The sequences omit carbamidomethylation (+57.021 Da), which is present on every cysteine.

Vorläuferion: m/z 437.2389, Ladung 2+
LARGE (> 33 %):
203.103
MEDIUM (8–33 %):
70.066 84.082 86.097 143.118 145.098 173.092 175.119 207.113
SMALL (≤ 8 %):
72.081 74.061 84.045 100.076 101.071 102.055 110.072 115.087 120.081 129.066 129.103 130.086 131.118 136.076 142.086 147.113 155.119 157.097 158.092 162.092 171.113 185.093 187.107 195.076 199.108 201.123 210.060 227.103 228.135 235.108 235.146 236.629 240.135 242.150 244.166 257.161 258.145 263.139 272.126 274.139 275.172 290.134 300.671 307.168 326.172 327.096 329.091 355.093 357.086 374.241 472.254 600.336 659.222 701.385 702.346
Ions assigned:
- P immonium, 70.066
- V immonium, 72.081
- a1+, 74.061
- E-H2O immonium, 84.045
- K-NH3 immonium, 84.082
- Q immonium, 101.071
- E immonium, 102.055
- y1-H2O+, 129.103
- y1-NH3+, 130.086
- a2+, 145.098
- y1+, 147.113
- b2+, 173.092
- y2-H2O+, 257.161
- y2-NH3+, 258.145
- b3+, 274.139
- y2+, 275.172
- y5++, 300.671
- internal-PEV, 326.172
- y3+, 374.241
- y5+, 600.336
- y6+, 701.385
First choice: TATPEVQK
ID confidence: fairly confident
Next best: none
Share of listed intensity explained: 35%; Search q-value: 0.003; Protein's organism: Caenorhabditis elegans; Residues whose order the peaks leave open: T1-A2, P4-E5

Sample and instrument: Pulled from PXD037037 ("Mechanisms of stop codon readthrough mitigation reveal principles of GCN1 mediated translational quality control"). Organisms in this study: Caenorhabditis elegans and Homo sapiens. Proteins were cut into peptides with trypsin. Setup: Q Exactive HF, HCD.